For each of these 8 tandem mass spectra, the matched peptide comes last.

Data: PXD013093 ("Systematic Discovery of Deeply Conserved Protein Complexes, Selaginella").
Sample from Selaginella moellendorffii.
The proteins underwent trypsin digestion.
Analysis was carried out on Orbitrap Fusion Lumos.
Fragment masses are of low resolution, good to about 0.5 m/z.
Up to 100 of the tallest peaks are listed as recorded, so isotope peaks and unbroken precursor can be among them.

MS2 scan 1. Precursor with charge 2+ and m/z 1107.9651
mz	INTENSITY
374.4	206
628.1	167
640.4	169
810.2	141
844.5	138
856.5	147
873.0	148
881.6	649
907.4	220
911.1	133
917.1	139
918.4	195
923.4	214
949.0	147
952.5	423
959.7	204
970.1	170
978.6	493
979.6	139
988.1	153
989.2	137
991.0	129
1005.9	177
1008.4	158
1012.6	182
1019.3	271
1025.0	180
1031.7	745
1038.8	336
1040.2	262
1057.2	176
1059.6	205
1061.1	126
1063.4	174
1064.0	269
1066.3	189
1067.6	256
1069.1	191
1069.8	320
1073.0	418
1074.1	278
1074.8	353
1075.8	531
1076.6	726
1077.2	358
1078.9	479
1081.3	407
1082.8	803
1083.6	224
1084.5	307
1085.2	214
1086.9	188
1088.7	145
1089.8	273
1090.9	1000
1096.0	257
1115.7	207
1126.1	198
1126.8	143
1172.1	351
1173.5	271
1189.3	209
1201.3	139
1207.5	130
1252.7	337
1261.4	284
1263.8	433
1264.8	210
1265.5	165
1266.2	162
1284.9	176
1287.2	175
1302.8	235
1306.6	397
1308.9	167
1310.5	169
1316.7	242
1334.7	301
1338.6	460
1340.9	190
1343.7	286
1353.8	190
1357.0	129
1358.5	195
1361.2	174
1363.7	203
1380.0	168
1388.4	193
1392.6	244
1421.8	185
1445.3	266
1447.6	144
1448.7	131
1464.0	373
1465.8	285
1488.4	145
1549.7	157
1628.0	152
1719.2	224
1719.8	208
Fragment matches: 856.5: y8, 881.6: b7, 952.5: b8, 1115.7: b9, 1263.8: y11, 1264.8: y11 isotope, 1316.7: y12-H2O, 1334.7: y12, 1464.0: y13, 1719.8: y15
Putative peptide: [Gln->pyro-Glu]-QQQQQQEAYDEDDEPAGPR - 90%

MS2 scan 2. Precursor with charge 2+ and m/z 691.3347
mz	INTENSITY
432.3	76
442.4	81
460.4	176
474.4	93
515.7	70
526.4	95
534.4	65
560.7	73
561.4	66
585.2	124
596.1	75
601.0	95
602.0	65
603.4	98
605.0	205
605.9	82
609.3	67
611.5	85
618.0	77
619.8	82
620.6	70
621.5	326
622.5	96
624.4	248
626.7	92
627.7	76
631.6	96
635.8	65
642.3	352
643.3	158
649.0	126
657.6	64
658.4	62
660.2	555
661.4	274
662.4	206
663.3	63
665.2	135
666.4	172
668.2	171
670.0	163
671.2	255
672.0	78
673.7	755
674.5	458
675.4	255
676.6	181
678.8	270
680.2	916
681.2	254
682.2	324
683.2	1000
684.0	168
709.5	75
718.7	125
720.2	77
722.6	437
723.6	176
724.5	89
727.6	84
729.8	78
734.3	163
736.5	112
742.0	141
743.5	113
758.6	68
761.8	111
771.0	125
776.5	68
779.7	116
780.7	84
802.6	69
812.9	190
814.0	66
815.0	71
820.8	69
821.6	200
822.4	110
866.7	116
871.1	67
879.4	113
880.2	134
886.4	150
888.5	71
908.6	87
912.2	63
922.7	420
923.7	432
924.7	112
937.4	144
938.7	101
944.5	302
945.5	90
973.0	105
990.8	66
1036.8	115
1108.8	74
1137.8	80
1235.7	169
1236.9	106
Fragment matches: 432.3: a5, 442.4: b5-H2O, 460.4: b5, 474.4: y4, 561.4: b6, 621.5: y5, 622.5: y5 isotope, 682.2: precursor-H2O²⁺, 722.6: y6, 723.6: y6 isotope, 743.5: b8-H2O, 821.6: y7, 822.4: y7 isotope, 908.6: b9, 922.7: y8, 1235.7: b12, 1236.9: b12 isotope
Putative peptide: GSTDVTVTM[Oxidation]QAQK - 99%

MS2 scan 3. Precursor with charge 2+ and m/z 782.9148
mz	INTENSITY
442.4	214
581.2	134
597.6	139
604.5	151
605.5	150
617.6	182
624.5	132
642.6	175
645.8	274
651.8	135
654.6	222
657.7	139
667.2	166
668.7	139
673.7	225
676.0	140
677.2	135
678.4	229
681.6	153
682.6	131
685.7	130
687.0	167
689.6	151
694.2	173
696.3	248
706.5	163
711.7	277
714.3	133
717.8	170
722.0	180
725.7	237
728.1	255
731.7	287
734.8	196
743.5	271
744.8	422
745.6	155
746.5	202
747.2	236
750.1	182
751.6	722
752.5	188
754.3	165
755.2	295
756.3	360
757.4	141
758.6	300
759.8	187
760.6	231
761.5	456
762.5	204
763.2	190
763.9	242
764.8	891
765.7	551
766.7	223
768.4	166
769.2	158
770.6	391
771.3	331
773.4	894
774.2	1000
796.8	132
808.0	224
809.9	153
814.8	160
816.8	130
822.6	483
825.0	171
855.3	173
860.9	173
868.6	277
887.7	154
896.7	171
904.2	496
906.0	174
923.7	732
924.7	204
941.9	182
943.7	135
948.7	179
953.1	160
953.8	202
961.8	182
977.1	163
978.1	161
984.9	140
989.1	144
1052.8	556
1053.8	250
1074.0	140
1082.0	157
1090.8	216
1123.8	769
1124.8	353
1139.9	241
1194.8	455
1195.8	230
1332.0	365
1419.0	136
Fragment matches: 442.4: b5, 604.5: y5, 624.5: b7-H2O, 642.6: b7, 654.6: y12²⁺, 743.5: b8, 751.6: y6, 752.5: y6 isotope, 774.2: precursor-H2O²⁺, 822.6: y7, 923.7: y8, 924.7: y8 isotope, 943.7: b10-H2O, 961.8: b10, 1052.8: y9, 1053.8: y9 isotope, 1090.8: b11, 1123.8: y10, 1124.8: y10 isotope, 1194.8: y11, 1195.8: y11 isotope, 1332.0: b13, 1419.0: b14
Putative peptide: SGLLAAETAFEQLSK - 99%

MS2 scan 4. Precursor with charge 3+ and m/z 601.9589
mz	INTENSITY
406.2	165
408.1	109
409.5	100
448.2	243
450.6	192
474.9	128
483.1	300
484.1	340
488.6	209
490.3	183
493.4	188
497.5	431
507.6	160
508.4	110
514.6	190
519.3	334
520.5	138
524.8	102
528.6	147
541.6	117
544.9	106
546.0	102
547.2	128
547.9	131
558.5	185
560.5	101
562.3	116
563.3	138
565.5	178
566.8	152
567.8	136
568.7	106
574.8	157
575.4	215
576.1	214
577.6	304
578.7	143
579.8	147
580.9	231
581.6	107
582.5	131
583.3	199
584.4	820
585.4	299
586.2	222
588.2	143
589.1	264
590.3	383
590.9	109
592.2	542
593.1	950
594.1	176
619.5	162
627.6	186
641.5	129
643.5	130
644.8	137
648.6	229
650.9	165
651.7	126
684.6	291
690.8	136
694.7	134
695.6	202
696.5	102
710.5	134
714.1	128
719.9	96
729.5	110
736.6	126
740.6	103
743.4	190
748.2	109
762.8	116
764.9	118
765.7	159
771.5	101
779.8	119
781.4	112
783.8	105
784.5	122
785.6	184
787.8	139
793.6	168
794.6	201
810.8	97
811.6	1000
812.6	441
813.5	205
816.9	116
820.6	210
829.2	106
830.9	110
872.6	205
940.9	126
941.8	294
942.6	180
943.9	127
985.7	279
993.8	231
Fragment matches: 497.5: b8²⁺, 519.3: y4, 520.5: y4 isotope, 577.6: y9²⁺, 736.6: b12²⁺, 811.6: y6, 812.6: y6 isotope, 829.2: y13²⁺
Putative peptide: FKDIFQDVYEADWK - 99%

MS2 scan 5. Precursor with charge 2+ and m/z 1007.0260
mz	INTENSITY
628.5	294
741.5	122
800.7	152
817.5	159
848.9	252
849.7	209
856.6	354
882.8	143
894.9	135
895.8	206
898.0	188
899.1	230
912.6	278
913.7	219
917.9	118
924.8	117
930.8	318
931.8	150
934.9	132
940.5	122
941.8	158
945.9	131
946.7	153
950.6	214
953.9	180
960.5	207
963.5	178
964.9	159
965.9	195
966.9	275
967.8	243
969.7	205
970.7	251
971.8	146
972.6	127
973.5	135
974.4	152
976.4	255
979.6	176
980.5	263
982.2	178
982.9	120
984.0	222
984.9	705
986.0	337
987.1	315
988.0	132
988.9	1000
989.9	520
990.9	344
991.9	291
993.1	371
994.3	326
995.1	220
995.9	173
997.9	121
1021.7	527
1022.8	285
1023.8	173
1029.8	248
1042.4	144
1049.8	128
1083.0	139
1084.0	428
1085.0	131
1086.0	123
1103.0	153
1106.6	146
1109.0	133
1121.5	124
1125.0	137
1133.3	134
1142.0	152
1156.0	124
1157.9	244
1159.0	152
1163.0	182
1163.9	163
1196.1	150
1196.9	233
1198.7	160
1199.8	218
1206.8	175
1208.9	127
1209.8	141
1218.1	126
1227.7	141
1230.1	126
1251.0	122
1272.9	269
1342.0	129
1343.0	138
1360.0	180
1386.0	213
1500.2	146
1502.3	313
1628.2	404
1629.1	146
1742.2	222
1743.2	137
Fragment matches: 628.5: y5, 741.5: y6, 800.7: b7-NH3, 817.5: b7, 856.6: y7, 930.8: b8, 931.8: b8 isotope, 984.9: y8, 986.0: y8 isotope, 1029.8: b9, 1084.0: y9, 1085.0: y9 isotope, 1157.9: b10, 1159.0: b10 isotope, 1196.9: y10, 1272.9: b11, 1360.0: y11, 1386.0: b12, 1500.2: b13, 1628.2: b14, 1629.1: b14 isotope, 1742.2: b15, 1743.2: b15 isotope
Putative peptide: NPVLTEYLVQDLNQNPR - 99%

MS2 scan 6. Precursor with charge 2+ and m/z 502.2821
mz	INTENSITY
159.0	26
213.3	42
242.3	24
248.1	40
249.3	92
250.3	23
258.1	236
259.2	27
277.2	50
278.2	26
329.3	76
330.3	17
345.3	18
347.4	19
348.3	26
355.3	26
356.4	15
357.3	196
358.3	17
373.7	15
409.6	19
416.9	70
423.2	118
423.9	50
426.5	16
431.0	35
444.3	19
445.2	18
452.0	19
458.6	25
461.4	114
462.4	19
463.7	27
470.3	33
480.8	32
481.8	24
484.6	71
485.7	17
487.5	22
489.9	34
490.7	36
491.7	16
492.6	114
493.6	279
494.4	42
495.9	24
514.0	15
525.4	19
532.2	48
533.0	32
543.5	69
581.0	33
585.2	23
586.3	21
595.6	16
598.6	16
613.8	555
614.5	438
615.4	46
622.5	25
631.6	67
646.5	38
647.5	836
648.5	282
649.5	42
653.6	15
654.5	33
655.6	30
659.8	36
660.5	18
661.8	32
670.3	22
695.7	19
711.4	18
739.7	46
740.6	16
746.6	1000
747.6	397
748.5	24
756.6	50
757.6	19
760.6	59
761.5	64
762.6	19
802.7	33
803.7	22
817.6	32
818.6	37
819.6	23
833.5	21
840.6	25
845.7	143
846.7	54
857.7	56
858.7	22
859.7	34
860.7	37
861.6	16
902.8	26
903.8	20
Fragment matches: 258.1: b3, 357.3: b4, 358.3: b4 isotope, 461.4: y4, 462.4: y4 isotope, 493.6: precursor-H2O²⁺, 543.5: b5, 647.5: y5, 648.5: y5 isotope, 746.6: y6, 747.6: y6 isotope, 756.6: b7, 757.6: b7 isotope, 840.6: b8-NH3, 845.7: y7, 846.7: y7 isotope, 857.7: b8, 858.7: b8 isotope
Putative peptide: TGVVWNVTK - 99%

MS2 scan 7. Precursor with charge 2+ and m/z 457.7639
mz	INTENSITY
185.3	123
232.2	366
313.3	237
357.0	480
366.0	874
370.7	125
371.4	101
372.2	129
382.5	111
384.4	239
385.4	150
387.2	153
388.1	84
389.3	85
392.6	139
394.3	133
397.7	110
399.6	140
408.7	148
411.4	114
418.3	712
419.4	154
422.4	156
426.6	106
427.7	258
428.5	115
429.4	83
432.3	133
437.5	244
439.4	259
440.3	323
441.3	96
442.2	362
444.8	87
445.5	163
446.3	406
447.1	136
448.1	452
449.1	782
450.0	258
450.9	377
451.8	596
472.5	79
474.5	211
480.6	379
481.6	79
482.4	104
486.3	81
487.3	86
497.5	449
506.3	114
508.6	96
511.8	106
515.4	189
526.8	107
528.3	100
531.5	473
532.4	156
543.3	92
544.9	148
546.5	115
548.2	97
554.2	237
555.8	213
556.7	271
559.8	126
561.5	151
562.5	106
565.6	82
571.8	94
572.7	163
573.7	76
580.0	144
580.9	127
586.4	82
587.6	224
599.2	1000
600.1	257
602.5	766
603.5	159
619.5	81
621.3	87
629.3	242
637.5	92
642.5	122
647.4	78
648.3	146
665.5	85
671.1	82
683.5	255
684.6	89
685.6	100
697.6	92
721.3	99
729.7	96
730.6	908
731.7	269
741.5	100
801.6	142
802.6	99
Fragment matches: 185.3: b2, 232.2: y2, 313.3: b3, 366.0: y6²⁺, 384.4: b4, 418.3: y3, 419.4: y3 isotope, 449.1: precursor-H2O²⁺, 497.5: b5, 531.5: y4, 532.4: y4 isotope, 602.5: y5, 603.5: y5 isotope, 665.5: b6-H2O, 683.5: b6, 684.6: b6 isotope, 730.6: y6, 731.7: y6 isotope, 801.6: y7
Putative peptide: IAQALWGR - 99%

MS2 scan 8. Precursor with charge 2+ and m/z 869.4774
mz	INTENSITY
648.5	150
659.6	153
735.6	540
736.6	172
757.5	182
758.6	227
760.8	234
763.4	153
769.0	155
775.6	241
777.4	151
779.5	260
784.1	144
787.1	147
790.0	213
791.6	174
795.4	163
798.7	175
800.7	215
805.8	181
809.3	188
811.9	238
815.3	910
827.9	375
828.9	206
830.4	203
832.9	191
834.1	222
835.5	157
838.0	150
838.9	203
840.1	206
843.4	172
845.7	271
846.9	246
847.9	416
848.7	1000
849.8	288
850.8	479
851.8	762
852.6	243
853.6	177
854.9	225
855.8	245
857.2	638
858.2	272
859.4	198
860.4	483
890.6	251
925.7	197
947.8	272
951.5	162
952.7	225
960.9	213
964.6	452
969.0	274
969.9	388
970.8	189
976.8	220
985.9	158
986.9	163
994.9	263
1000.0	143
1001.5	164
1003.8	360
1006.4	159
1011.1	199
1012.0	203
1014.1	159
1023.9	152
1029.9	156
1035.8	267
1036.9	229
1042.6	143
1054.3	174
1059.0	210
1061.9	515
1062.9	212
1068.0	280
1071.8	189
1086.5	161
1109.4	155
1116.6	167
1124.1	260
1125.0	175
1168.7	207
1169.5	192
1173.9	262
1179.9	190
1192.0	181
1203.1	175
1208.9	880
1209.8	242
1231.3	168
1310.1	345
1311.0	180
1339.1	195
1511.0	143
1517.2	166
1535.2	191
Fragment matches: 648.5: y6, 659.6: b6-H2O, 735.6: y7, 736.6: y7 isotope, 791.6: b7, 848.7: y8, 849.8: y8 isotope, 860.4: precursor-H2O²⁺, 890.6: b8, 947.8: y9, 1003.8: b9, 1061.9: y10, 1062.9: y10 isotope, 1208.9: y11, 1209.8: y11 isotope, 1310.1: y12, 1311.0: y12 isotope
Putative peptide: LSDLTFNVISTMVLGK - 99%